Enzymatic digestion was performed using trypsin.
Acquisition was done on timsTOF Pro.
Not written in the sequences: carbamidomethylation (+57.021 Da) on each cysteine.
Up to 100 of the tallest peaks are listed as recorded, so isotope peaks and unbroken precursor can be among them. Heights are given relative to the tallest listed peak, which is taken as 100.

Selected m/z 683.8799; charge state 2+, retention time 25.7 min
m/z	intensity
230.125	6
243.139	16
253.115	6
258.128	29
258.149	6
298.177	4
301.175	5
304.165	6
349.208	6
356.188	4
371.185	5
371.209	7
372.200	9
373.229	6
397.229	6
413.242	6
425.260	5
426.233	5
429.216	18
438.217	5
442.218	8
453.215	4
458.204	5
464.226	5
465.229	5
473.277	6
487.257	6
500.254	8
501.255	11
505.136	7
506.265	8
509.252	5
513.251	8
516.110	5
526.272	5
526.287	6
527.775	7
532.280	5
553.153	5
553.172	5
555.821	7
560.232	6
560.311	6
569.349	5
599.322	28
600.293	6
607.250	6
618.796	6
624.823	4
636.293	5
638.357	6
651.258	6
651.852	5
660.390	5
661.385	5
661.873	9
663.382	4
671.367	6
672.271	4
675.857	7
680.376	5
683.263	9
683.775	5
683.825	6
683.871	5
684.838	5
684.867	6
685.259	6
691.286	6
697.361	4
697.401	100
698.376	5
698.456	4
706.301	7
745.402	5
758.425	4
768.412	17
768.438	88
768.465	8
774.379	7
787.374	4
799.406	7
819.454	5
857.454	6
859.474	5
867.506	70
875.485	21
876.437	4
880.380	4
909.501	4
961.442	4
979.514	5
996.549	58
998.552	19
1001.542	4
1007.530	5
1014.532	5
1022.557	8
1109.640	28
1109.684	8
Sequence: AWIEVAPLNTPR
How sure: 0.99
Chemical formula: C63H99N17O17; Calculated monoisotopic mass: 1365.7405 Da; Error: +3.5 ppm; Bonds covered: 6 of 11; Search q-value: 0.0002; Source protein: Kelch protein K13, putative (PBANKA_1356700, A0A509ATG1); Protein positions: 576-587
Fragment assignments: 697.401 y6, 768.438 y7, 867.506 y8, 996.549 y9, 258.128 b2, 1109.640 y10, 599.322 b5, 429.216 WIE internal, 500.254 b4, 371.209 b3, 230.125 a2, 349.208 y6²⁺, 413.242 IEVA internal, 487.257 y4, 425.260 y8-H2O²⁺, 426.233 PLNT internal, 979.514 y9-NH3, 680.376 y6-NH3, 356.188 y3-NH3